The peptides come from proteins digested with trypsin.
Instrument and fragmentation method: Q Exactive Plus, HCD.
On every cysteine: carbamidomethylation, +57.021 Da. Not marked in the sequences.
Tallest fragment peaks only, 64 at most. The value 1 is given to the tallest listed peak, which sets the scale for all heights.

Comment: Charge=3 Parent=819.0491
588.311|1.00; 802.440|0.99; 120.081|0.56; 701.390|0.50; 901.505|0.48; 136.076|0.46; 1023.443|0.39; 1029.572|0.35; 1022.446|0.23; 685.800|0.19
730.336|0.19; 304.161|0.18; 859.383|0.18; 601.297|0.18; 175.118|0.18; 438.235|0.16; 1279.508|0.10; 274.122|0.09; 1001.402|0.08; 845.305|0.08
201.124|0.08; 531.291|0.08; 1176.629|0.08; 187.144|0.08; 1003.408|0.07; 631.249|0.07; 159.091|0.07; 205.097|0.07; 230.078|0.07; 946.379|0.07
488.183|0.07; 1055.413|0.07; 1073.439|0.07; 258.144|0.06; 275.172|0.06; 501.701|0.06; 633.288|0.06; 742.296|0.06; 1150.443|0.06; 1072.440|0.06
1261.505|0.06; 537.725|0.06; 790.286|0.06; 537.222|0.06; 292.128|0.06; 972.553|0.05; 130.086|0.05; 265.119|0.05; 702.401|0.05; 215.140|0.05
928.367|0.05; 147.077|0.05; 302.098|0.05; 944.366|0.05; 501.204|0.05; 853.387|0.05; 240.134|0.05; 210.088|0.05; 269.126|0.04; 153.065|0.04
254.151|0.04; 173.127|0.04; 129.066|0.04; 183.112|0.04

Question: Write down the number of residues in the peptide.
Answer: Peptide length = 22 residues.

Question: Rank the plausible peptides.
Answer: LCEGSCTLNDEFGAVTIGNIER, secure

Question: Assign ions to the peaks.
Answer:
120.081: Imm-F
129.066: GA internal
173.127: VT-28 internal
175.118: y1
183.112: VT-18 internal
187.144: TL-28 internal
201.124: VT internal
205.097: FG internal
215.140: TL internal
230.078: ND internal
274.122: b2
304.161: y2
531.291: y4
588.311: y5
701.390: y6
790.286: b7-18
802.440: y7
901.505: y8
972.553: y9
1029.572: y10
1150.443: b10
1176.629: y11
1261.505: b11-18
1279.508: b11

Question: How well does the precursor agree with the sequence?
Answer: With a calculated m/z of 819.0458, the error comes to +4.0 ppm.

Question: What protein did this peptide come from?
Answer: Glutamate synthase [NADPH] small chain (gltD, P09832, Escherichia coli), residues 103 to 124.